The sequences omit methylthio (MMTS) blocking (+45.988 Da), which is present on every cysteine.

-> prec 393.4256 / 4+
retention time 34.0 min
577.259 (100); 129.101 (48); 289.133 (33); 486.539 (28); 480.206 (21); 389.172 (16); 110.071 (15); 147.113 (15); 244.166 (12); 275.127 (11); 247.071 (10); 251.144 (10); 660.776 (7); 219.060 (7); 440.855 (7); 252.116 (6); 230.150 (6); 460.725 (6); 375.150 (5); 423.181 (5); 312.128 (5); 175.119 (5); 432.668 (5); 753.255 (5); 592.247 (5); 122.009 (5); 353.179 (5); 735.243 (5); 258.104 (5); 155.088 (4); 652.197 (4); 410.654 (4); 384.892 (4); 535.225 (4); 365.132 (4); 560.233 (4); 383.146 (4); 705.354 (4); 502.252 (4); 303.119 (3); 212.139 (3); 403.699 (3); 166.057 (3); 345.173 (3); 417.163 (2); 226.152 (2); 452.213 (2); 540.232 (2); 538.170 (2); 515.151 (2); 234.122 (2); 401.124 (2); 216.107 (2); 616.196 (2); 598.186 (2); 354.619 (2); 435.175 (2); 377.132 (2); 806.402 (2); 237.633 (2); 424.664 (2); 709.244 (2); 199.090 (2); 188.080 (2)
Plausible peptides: {"IHHNCNTKPGCVR": "99%"}
Modified residues: only the fixed ones; Molecular formula: C62H103N23O17S4; Calculated mass: 1569.6785 Da; Error: -3.3 ppm; Share of listed intensity explained: 59%; Bond coverage: 11 of 12; From protein: Transthyretin-like family protein (HPBE_LOCUS9297, A0A183FP05); Location: 85-97; Organism: Heligmosomoides polygyrus; Measured neutral mass: 1569.673 Da
Fragment annotation: 175.12 -> y1 +R, 423.18 -> y3 +CV, 480.21 -> y4 +G, 577.26 -> y5 +P, 289.13 -> y5++, 705.35 -> y6 +K, 353.18 -> y6++, 806.40 -> y7 +T, 460.73 -> y8++ +N, 535.23 -> y9++ +C, 592.25 -> y10++ +N, 660.78 -> y11++ +H, 440.86 -> y11+++, 486.54 -> y12+++ +H, 502.25 -> b4, 383.15 -> b6++ +CN, 560.23 -> y5-NH3, 452.21 -> y8-NH3++, 424.66 -> b7-H2O++, 389.17 -> precursor-NH3++++, 212.14 -> TK-H2O internal, 230.15 -> TK internal, 275.13 -> HH internal, 515.15 -> HNCN internal, 110.07 -> H immonium

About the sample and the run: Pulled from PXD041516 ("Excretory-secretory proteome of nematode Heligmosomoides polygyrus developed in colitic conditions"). Sample species: Heligmosomoides polygyrus bakeri. The study compares the excretory-secretory proteins of Heligmosomoides polygyrus bakeri fourth-stage larvae, males and females, that developed in mice with dextran sulphate sodium-induced colitis or in untreated control mice. Larvae were collected six days after infection, cultured by sex, and their secreted proteins identified by LC-MS/MS. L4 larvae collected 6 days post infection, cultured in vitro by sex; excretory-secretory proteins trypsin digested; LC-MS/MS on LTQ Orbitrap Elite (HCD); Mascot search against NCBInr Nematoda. Experimental condition: material: excretory-secretory products; time: L4 stage (6 days post infection). Cleaved with trypsin. The instrument in this experiment was LTQ Orbitrap Elite.